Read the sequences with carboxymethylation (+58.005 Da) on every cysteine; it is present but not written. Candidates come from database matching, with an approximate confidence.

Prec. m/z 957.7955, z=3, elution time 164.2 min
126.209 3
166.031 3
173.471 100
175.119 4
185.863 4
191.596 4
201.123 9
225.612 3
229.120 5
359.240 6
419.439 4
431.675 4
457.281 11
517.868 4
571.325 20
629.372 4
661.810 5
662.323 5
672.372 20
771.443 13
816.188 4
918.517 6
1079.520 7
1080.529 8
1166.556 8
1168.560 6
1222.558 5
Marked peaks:
175.12	y(1)+
359.24	y(3)+
571.33	y(5)+
672.37	y(6)+
771.44	y(7)+
918.52	y(8)+
1079.52	y(9)+
1166.56	y(10)+
229.12	b(2)+
201.12	a(2)+
1080.53	y(9)+ 13C
Match: DLSSPSQYDTGVALTGLSCFVTPDLAR - 0.90
Backbone bonds with an ion: 9 of 26
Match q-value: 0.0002
Source protein: AP-3 complex subunit delta-1 (AP3D1, O14617)
Residues: 119-145
Observed mass: 2870.365 Da
Stretches of unproven order: D1-L2, S3-L17, P23-D24, L25-A26

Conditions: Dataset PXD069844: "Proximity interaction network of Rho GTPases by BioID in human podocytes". Source organism: Homo sapiens. Recorded for this sample: material: immortalized podocytes, streptavidin pulldown; treatment: BioID bait Rac1; genotype: wild type. Protease used: trypsin. Source instrument: Orbitrap Fusion.